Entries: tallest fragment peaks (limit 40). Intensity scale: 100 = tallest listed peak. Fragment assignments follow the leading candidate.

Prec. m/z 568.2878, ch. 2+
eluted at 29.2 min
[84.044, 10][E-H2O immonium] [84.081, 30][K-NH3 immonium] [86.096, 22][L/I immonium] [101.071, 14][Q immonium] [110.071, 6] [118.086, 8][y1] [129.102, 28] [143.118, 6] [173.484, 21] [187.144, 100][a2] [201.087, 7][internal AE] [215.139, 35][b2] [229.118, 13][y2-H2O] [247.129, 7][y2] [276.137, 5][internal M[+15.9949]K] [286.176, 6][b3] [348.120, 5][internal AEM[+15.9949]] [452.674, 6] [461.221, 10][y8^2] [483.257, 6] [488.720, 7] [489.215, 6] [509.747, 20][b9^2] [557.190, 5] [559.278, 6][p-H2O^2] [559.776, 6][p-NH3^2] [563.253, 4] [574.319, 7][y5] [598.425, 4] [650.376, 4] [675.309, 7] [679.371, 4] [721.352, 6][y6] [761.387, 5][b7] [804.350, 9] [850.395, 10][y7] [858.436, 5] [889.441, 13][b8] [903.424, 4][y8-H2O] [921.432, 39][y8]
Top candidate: TLAEM[+15.9949]KAQEV (prob. 0.99)
Monoisotopic mass: 1134.5591 Da
Backbone bonds with an ion: 7 of 9
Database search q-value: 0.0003
Species: Homo sapiens

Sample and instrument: Sample from Homo sapiens. Was there a digestion step? No, the peptides were measured without protease treatment. Fragment spectra were generated by HCD and measured on Orbitrap Fusion.